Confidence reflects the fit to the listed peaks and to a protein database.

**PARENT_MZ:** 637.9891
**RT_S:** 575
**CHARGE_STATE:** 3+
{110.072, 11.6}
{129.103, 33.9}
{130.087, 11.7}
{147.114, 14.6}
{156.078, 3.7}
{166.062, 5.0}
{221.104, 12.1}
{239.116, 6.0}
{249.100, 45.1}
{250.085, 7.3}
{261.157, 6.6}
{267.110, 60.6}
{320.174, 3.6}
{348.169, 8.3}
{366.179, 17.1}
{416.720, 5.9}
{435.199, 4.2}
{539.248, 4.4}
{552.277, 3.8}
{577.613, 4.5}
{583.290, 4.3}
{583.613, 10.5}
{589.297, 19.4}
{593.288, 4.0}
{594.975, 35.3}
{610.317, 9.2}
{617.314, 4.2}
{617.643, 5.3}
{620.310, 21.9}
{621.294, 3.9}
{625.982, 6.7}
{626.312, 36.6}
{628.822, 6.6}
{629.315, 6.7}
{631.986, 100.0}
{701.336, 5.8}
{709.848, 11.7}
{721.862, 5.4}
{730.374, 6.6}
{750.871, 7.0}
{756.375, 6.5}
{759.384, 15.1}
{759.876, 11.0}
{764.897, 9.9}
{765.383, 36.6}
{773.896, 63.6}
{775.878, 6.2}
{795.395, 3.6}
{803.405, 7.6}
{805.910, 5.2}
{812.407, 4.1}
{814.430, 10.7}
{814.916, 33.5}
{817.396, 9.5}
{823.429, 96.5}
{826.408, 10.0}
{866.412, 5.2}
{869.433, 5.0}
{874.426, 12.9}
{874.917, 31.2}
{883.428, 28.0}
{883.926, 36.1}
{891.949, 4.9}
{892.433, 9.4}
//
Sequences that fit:
1) EHVSWIGRDREANTNK, probability 0.99
Modifications: none
Elemental formula: C80H126N28O27
Theoretical neutral mass: 1910.9347 Da
Bond coverage: 8 of 15
Protein: Disulfide reductase (C3Y92_00565, A0A4P6HJ47)
Measured neutral mass: 1910.945 Da
What each peak is: 110.072 immonium H, 129.103 y1-H2O, 130.087 y1-NH3, 147.114 y1, 239.116 a2, 249.100 b2-H2O, 261.157 y2, 267.110 b2, 348.169 b3-H2O, 366.179 b3, 416.720 y7++, 435.199 b4-H2O, 594.975 y15+++, 628.822 y11-NH3++, 631.986 precursor-H2O+++, 709.848 b12-H2O++, 721.862 y12-NH3++, 730.374 y12++, 765.383 y13-NH3++, 773.896 y13++, 775.878 b13++, 814.916 y14-NH3++, 817.396 b14-H2O++, 823.429 y14++, 826.408 b14++, 874.426 b15-H2O++, 874.917 b15-NH3++, 883.428 b15++, 883.926 b15++ M+1

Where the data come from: Sample conditions: material: cells; genotype: wild type; treatment: electron donor: ethanol; dose: 20 mM; medium: sulfate basal medium with cobalt and vitamin B12; time: mid-exponential phase. Proteolysis was carried out with trypsin. Acquisition: HCD on Orbitrap Exploris 480.